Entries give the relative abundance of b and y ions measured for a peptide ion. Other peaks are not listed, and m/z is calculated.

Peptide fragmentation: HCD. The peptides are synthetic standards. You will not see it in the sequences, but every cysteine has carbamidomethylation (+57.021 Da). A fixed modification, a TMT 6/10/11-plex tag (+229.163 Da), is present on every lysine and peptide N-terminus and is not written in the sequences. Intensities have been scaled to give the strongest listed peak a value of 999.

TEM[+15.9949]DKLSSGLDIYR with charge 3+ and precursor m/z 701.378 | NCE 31
175.119 428 <y1>, 451.266 999 <y3>, 690.906 856 <y10^2>,
722.323 285 <b4>, 826.434 856 <b11^2>, 882.976 285 <b12^2>,
910.463 143 <y8>, 964.508 285 <b13^2>

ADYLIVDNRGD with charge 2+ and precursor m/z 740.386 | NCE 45
134.045 30 <y1>, 191.066 30 <y2>, 301.207 160 <b1>,
347.167 90 <y3>, 416.234 999 <b2>, 461.210 889 <y4>,
576.237 40 <y5>, 579.298 649 <b3>, 675.306 40 <y6>,
692.382 579 <b4>, 788.390 30 <y7>, 805.466 180 <b5>,
901.474 30 <y8>, 904.534 30 <b6>, 1019.561 30 <b7>,
1064.537 80 <y9>, 1179.564 10 <y10>

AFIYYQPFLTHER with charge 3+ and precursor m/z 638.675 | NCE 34
175.119 160 <y1>, 271.638 20 <y4^2>, 301.207 60 <b1>,
304.162 40 <y2>, 401.714 30 <y6^2>, 441.220 70 <y3>,
448.276 200 <b2>, 450.240 220 <y7^2>, 542.268 170 <y4>,
561.360 659 <b3>, 655.352 200 <y5>, 724.423 929 <b4>,
802.421 130 <y6>, 870.453 30 <b12^2>, 887.486 300 <b5>,
899.473 999 <y7>, 1015.545 130 <b6>, 1027.532 50 <y8>

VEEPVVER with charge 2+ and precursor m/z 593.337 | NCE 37
175.119 999 <y1>, 304.162 80 <y2>, 329.239 190 <b1>,
403.230 40 <y3>, 458.281 280 <b2>, 587.324 779 <b3>,
599.351 649 <y5>, 684.377 190 <b4>, 728.394 220 <y6>,
783.445 639 <b5>, 857.436 340 <y7>, 882.513 230 <b6>,
1011.556 340 <b7>

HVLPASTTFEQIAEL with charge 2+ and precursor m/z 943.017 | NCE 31
132.102 10 <y1>, 261.145 20 <y2>, 332.182 50 <y3>,
367.229 100 <b1>, 445.266 30 <y4>, 466.298 290 <b2>,
468.279 50 <b7^2>, 518.803 200 <b8^2>, 579.382 999 <b3>,
592.337 80 <b9^2>, 656.859 909 <b10^2>, 720.888 849 <b11^2>,
747.471 210 <b5>, 777.430 260 <b12^2>, 812.948 80 <b13^2>,
834.503 150 <b6>, 935.551 170 <b7>, 1036.599 250 <b8>,
1183.667 160 <b9>, 1312.710 270 <b10>, 1440.768 140 <b11>,
1553.853 30 <b12>

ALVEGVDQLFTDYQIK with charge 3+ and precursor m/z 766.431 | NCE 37
301.207 80 <b1>, 376.276 999 <y1>, 414.291 170 <b2>,
489.360 719 <y2>, 513.360 380 <b3>, 617.418 370 <y3>,
642.402 340 <b4>, 699.424 719 <b5>, 780.482 400 <y4>,
798.492 480 <b6>, 895.509 260 <y5>, 913.519 480 <b7>,
996.556 330 <y6>, 1041.578 579 <b8>, 1143.625 200 <y7>,
1154.662 220 <b9>, 1301.730 40 <b10>, 1517.805 30 <b12>

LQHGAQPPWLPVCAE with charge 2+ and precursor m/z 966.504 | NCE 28
379.128 240 <y3>, 471.313 30 <b2>, 478.197 10 <y4>,
481.274 60 <b7^2>, 529.801 20 <b8^2>, 575.249 949 <y5>,
608.372 50 <b3>, 622.841 290 <b9^2>, 665.393 100 <b4>,
679.383 559 <b10^2>, 688.333 190 <y6>, 727.909 120 <b11^2>,
736.430 120 <b5>, 777.443 170 <b12^2>, 857.458 80 <b13^2>,
864.489 999 <b6>, 892.977 60 <b14^2>, 961.542 60 <b7>,
971.466 50 <y8>, 1068.518 400 <y9>, 1244.674 200 <b9>,
1357.758 759 <b10>, 1553.879 30 <b12>